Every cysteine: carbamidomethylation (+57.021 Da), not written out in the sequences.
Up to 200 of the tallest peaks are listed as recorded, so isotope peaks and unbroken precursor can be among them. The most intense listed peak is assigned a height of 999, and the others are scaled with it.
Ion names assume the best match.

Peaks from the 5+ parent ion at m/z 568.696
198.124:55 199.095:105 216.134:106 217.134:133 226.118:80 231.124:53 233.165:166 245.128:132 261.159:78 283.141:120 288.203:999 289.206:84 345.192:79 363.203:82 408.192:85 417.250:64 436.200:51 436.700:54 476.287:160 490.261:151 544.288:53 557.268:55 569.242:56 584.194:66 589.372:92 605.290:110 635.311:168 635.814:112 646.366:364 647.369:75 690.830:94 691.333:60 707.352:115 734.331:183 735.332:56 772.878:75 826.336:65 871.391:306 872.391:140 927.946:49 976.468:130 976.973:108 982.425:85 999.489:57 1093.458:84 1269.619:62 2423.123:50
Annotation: 288.203 y2 +IR, 490.261 y4 +SD, 605.290 y5 +D, 734.331 y6 +E, 871.391 y7 +H, 436.200 y7++, 999.489 y8 +K, 557.268 y9++ +N, 1269.619 y11 +GV, 635.311 y11++, 772.878 y13++ +FQ, 927.946 y15++ +FY, 976.468 y16++ +P, 216.134 b2 +SK, 363.203 b3 +F, 476.287 b4 +L, 589.372 b5 +I, 690.830 y12-NH3++, 198.124 b2-H2O, 345.192 b3-H2O, 217.134 int(PF-CO), 233.165 int(FL-CO), 245.128 int(PF), 261.159 int(FL), 408.192 int(PFY), 289.206 y2 isotope, 436.700 y7++ isotope, 635.814 y11++ isotope, 691.333 y12-NH3++ isotope, 735.332 y6 isotope, 872.391 y7 isotope, 976.973 y16++ isotope
Top candidate: SKFLINGKPFYFQGVNKHEDSDIR (confident, 99%)
Calculated mass: 2838.4453 Da
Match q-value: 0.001
From protein: Beta-glucuronidase (Gusb, P06760)
Taxon: Rattus norvegicus
Measured neutral mass: 2838.444 Da
Residues whose order the peaks leave open: S1-K2, N6-K8, F10-Y11, F12-Q13, G14-V15, S21-D22, I23-R24

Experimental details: The origin of the sample is Rattus norvegicus. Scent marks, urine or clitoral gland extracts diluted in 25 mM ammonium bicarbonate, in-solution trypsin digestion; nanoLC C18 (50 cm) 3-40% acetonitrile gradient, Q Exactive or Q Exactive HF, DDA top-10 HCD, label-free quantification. Sample details: method: nanoLC-MS/MS, data-dependent acquisition, label-free. Peptides were generated by digestion with trypsin.